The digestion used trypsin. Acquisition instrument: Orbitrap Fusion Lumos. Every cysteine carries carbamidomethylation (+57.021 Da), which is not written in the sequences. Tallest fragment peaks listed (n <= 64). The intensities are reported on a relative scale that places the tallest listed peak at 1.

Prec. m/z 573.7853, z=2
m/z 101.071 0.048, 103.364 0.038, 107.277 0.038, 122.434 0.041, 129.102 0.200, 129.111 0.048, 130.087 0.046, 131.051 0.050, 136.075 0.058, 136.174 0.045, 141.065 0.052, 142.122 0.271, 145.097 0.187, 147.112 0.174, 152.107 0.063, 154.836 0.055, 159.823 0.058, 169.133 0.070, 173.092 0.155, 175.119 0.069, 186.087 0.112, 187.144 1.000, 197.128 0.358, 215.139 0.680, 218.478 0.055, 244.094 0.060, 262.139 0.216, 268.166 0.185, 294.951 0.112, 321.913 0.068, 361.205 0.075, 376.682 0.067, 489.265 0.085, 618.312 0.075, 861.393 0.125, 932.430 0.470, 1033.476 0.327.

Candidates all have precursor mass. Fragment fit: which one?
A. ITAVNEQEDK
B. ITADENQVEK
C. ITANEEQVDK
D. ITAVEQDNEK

Option: C; peptide: ITANEEQVDK. Totals of matched b and y ions: 6 for A, 5 for B, 9 for C and 5 for D.

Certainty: 99%
Identified fragments: 187.144 = a2, 215.139 = b2, 932.430 = y8, 197.128 = b2-H2O, 1033.476 = y9, 262.139 = y2, 129.102 = y1-H2O, 145.097 = internal-TA-CO, 268.166 = b3-H2O, 147.112 = y1, 173.092 = internal-TA, 861.393 = y7, 186.087 = internal-AN, 489.265 = y4, 618.312 = y5, 361.205 = y3, 244.094 = internal-NE, 101.071 = imm(Q), 130.087 = y1-NH3